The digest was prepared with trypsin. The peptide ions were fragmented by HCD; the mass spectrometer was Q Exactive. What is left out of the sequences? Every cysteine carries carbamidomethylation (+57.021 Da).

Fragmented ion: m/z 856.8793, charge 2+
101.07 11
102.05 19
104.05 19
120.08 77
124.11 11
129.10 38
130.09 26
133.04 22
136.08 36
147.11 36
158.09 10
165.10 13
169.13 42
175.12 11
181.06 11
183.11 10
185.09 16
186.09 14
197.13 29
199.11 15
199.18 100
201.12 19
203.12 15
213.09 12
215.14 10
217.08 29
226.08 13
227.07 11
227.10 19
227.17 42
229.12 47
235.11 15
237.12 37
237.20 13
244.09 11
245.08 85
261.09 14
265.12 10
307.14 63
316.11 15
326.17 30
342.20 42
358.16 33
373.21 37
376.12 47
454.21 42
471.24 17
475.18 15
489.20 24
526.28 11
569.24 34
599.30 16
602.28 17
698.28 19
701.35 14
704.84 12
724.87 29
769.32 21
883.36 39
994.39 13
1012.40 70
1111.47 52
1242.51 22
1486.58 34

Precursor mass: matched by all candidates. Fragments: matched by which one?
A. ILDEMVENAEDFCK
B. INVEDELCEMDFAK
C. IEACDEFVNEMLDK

Chosen: A (ILDEMVENAEDFCK).

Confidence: very strong
Peak labels: imm(E) 102.05, imm(M) 104.05, imm(F) 120.08, y1-H2O 129.10, y1-NH3 130.09, imm(C(cam)) 133.04, y1 147.11, int(NA-CO) 158.09, int(NA) 186.09, a2 199.18, int(LD-CO) 201.12, int(DE-CO) 217.08, int(EN-H2O) 226.08, int(DE-H2O) 227.07, b2 227.17, int(LD) 229.12, int(EN) 244.09, int(DE) 245.08, int(EM) 261.09, y2 307.14, int(AED) 316.11, b3 342.20, int(LDE) 358.16, int(DEM) 376.12, y3 454.21, b4 471.24, int(DEMV) 475.18, int(LDEM) 489.20, y4 569.24, b5 602.28, y5 698.28, b6 701.35, y6 769.32, y7 883.36, y8-H2O 994.39, y8 1012.40, y9 1111.47, y10 1242.51, y12 1486.58